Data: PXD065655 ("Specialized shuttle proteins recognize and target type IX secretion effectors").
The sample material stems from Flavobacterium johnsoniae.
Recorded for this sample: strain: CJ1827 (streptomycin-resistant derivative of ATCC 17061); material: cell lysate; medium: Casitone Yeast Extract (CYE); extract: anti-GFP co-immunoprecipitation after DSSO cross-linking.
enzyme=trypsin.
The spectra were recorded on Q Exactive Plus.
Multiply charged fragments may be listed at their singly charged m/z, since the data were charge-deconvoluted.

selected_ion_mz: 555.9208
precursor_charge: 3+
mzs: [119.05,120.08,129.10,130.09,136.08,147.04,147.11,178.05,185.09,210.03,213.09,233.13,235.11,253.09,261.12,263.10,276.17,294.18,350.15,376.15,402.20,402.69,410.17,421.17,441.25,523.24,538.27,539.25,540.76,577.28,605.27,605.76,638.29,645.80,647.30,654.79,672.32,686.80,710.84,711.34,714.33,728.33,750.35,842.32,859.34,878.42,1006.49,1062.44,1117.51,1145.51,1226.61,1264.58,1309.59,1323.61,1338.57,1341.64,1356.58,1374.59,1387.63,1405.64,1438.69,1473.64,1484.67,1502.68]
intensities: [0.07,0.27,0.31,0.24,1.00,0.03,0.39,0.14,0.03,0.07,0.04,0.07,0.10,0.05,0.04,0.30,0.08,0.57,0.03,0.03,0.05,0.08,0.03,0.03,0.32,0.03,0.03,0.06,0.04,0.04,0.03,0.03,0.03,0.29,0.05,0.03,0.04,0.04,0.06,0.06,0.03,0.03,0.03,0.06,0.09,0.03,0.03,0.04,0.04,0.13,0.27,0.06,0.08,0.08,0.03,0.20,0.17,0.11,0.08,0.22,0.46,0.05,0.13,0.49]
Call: YPDHM[Oxidation]KQH[Carbamidomethyl]DFFK - 70%
Neutral mass: 1664.741 Da
Marked peaks: 120.08: Imm-F | 129.10: y1-H2O | 130.09: y1-NH3 | 136.08: Imm-Y | 147.11: y1 | 185.09: int(PD-CO) | 213.09: int(PD) | 233.13: a2 | 235.11: int(DF-CO) | 253.09: int(DH) | 261.12: b2 | 263.10: int(DF) | 276.17: y2-H2O | 294.18: y2 | 350.15: int(PDH) | 376.15: b3 | 410.17: int(DFF) | 441.25: y3 | 538.27: y4-H2O | 539.25: y4-NH3 | 577.28: y8++ | 645.80: y9++ | 686.80: b10++ | 750.35: y5 | 878.42: y6 | 1226.61: y9-CH4SO | 1341.64: y10-CH4SO | 1387.63: y10-H2O | 1405.64: y10 | 1438.69: y11-CH4SO | 1484.67: y11-H2O | 1502.68: y11